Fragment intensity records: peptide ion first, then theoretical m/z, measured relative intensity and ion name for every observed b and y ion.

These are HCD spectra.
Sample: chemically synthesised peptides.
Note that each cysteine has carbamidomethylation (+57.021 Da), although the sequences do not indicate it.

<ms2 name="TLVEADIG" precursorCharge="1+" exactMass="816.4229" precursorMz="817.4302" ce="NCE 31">
<mzs>189.123 215.139 314.207 443.250 514.287 629.314 742.398</mzs>
<intensities>6 100 46 30 13 33 2</intensities>
<ion>"y2" "b2" "b3" "b4" "b5" "b6" "b7"</ion>
</ms2>

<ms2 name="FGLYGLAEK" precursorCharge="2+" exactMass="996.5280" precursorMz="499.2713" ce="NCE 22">
<mzs>147.113 205.097 276.155 318.181 347.193 397.226 460.277 481.245 517.298 538.266 651.350 680.361 793.445 850.467</mzs>
<intensities>6 48 4 34 9 19 5 7 56 1 3 100 48 61</intensities>
<ion>"y1" "b2" "y2" "b3" "y3" "y7++" "y4" "b4" "y5" "b5" "b6" "y6" "y7" "y8"</ion>
</ms2>

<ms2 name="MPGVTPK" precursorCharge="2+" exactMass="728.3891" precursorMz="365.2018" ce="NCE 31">
<mzs>147.113 229.101 244.166 286.122 299.682 345.213 444.282 501.303 598.356</mzs>
<intensities>13 2 83 2 100 26 5 54 64</intensities>
<ion>"y1" "b2" "y2" "b3" "y6++" "y3" "y4" "y5" "y6"</ion>
</ms2>

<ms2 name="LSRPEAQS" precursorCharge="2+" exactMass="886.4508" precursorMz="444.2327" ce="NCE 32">
<mzs>106.050 201.123 234.108 292.164 327.682 357.224 391.711 583.320 654.357 687.342 774.374 782.416</mzs>
<intensities>38 8 5 8 20 26 5 100 98 8 22 33</intensities>
<ion>"y1" "b2" "y2" "b5++" "b6++" "b3" "b7++" "b5" "b6" "y6" "y7" "b7"</ion>
</ms2>

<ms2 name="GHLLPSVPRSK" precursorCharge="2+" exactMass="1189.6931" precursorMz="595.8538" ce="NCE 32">
<mzs>195.088 308.172 385.730 421.256 487.299 673.399 770.452 883.536 996.620</mzs>
<intensities>54 90 2 17 5 3 100 28 20</intensities>
<ion>"b2" "b3" "y7++" "b4" "y4" "y6" "y7" "y8" "y9"</ion>
</ms2>

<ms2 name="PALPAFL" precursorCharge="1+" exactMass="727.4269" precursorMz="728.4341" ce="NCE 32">
<mzs>169.097 279.170 282.181 350.207 379.234 447.260 450.271 560.344 597.340</mzs>
<intensities>89 53 41 6 10 100 11 13 12</intensities>
<ion>"b2" "y2" "b3" "y3" "b4" "y4" "b5" "y5" "b6"</ion>
</ms2>

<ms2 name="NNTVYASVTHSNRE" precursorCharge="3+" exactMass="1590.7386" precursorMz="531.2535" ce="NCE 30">
<mzs>229.093 330.141 372.175 421.709 465.225 500.744 582.276 631.810 682.334 739.355 743.343 842.411 929.444 1000.481 1163.544</mzs>
<intensities>23 7 14 4 15 34 100 41 31 3 27 4 10 7 7</intensities>
<ion>"b2" "b3" "y6++" "y7++" "y8++" "y9++" "y10++" "y11++" "y12++" "y13++" "y6" "y7" "y8" "y9" "y10"</ion>
</ms2>

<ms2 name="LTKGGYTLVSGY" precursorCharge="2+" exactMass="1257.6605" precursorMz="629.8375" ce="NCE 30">
<mzs>182.081 215.139 239.103 326.135 343.234 361.198 400.255 417.740 425.203 457.277 467.274 510.790 538.287 539.301 573.295 620.340 721.388 834.472 933.540 1020.572 1044.536 1077.594 1145.584</mzs>
<intensities>100 9 67 54 2 2 2 7 9 2 3 3 2 2 4 21 21 41 27 8 6 5 3</intensities>
<ion>"y1" "b2" "y2" "y3" "b3" "b7++" "b4" "b8++" "y4" "b5" "b9++" "b10++" "y5" "b11++" "y11++" "b6" "b7" "b8" "b9" "b10" "y10" "b11" "y11"</ion>
</ms2>

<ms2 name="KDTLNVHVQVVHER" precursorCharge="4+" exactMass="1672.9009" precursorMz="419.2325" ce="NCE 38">
<mzs>175.119 221.114 244.129 270.648 304.162 320.182 335.186 345.177 384.212 404.719 433.746 441.220 454.253 458.261 502.275 518.283 540.289 551.809 572.304 608.831 639.357 665.373 671.372 750.402 767.416 808.431 866.484 1003.543 1102.612</mzs>
<intensities>61 28 12 5 38 3 3 8 2 18 4 100 11 4 34 9 43 5 5 9 36 5 10 14 66 7 52 17 2</intensities>
<ion>"y1" "y3++" "b2" "y4++" "y2" "y5++" "y8+++" "b3" "y6++" "b7++" "y7++" "y3" "b8++" "b4" "y8++" "b9++" "y4" "y9++" "b5" "y10++" "y5" "y11++" "b6" "b13++" "y6" "b7" "y7" "y8" "y9"</ion>
</ms2>

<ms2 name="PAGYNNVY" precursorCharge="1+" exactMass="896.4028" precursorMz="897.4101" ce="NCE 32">
<mzs>169.097 226.119 389.182 503.225 617.268 716.336</mzs>
<intensities>35 72 51 100 82 60</intensities>
<ion>"b2" "b3" "b4" "b5" "b6" "b7"</ion>
</ms2>

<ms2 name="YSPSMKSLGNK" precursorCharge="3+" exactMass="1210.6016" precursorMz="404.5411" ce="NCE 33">
<mzs>147.113 251.103 261.156 318.177 323.698 389.218 431.261 432.734 481.260 518.293 524.776 646.388 777.429 864.461</mzs>
<intensities>60 46 19 58 8 10 35 50 100 94 29 56 38 75</intensities>
<ion>"y1" "b2" "y2" "y3" "y6++" "y7++" "y4" "y8++" "y9++" "y5" "y10++" "y6" "y7" "y8"</ion>
</ms2>